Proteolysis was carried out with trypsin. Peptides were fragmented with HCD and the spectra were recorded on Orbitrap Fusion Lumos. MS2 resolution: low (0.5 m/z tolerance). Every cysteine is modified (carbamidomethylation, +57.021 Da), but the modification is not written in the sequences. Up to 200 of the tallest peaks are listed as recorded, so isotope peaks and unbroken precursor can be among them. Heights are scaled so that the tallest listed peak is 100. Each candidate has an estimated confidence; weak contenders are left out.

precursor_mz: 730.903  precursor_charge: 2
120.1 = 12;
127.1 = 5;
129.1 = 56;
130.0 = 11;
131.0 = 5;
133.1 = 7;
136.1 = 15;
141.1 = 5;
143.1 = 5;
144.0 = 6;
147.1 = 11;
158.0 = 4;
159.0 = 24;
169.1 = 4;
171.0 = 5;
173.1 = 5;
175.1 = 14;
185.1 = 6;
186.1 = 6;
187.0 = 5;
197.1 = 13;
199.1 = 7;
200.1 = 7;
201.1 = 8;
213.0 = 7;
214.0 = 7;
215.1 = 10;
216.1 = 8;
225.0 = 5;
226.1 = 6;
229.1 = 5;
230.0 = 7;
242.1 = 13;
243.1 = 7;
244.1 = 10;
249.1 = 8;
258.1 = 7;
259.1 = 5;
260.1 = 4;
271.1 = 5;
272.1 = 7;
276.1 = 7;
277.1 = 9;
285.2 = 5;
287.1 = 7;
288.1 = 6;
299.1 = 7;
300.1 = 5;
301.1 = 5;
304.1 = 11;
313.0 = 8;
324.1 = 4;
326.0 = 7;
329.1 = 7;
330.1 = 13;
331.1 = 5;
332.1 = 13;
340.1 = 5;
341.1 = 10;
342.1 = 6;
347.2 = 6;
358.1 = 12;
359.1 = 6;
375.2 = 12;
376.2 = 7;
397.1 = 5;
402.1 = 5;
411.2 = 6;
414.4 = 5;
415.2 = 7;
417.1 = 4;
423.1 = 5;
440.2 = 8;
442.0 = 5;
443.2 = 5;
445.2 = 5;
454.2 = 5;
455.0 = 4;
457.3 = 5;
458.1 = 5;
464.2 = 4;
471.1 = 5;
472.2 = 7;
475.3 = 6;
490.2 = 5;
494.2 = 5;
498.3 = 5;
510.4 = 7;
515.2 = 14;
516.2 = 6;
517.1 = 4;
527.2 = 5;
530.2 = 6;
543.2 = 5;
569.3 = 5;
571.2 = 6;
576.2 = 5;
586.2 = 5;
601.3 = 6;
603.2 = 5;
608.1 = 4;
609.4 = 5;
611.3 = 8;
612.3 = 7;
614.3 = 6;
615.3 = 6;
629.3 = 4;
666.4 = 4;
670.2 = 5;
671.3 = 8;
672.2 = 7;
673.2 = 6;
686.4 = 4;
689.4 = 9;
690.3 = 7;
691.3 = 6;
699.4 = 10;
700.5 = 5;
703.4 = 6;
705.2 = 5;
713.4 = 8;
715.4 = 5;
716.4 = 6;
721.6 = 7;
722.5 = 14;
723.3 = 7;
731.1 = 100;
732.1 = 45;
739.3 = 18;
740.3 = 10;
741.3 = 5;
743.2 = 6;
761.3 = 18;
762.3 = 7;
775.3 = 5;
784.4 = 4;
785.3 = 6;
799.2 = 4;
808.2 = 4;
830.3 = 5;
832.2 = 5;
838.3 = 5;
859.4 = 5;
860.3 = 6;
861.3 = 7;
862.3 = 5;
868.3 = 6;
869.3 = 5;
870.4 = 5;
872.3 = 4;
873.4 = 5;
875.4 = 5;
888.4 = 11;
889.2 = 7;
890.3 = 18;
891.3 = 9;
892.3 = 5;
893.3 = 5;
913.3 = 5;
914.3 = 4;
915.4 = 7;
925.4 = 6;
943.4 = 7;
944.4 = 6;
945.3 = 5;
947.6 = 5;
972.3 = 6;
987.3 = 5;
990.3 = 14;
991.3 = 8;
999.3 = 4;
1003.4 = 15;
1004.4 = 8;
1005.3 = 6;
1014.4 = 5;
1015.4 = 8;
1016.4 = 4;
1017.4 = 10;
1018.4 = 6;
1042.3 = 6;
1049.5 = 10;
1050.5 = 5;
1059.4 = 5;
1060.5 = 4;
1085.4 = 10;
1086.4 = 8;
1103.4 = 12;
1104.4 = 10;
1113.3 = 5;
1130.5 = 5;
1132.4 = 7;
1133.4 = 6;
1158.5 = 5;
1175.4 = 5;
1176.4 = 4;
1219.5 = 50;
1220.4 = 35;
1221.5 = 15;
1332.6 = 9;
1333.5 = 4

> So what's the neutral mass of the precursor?
(m/z − 1.00728) × 2 = 1459.791 Da.

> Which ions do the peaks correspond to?
175.1: y1 +R
288.1: y2 +L
375.2: y3 +S
490.2: y4 +D
603.2: y5 +I
690.3: y6 +S
761.3: y7 +A
890.3: y8 +E
1003.4: y9 +L
1132.4: y10 +E
1219.5: y11 +S
1332.6: y12 +I
242.1: b2 +KI
329.1: b3 +S
571.2: b5 +EL
158.0: y1-NH3
358.1: y3-NH3
472.2: y4-H2O
586.2: y5-NH3
872.3: y8-H2O
225.0: b2-NH3
301.1: a3
543.2: a5
762.3: y7 isotope
891.3: y8 isotope
1004.4: y9 isotope
1133.4: y10 isotope
1220.4: y11 isotope
1333.5: y12 isotope

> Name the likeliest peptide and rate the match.
KISELEASIDSLR
How sure: 99%

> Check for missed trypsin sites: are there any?
1 (after K1).

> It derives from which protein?
Uncharacterized protein (A0A913WWE5), residues 358 to 370.

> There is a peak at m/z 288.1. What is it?
The signal at m/z 288.1 corresponds to y2, namely the last 2 residues (LR), charge 1+.

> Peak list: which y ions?
y1, y2, y3, y4, y5, y6, y7, y8, y9, y10, y11 and y12.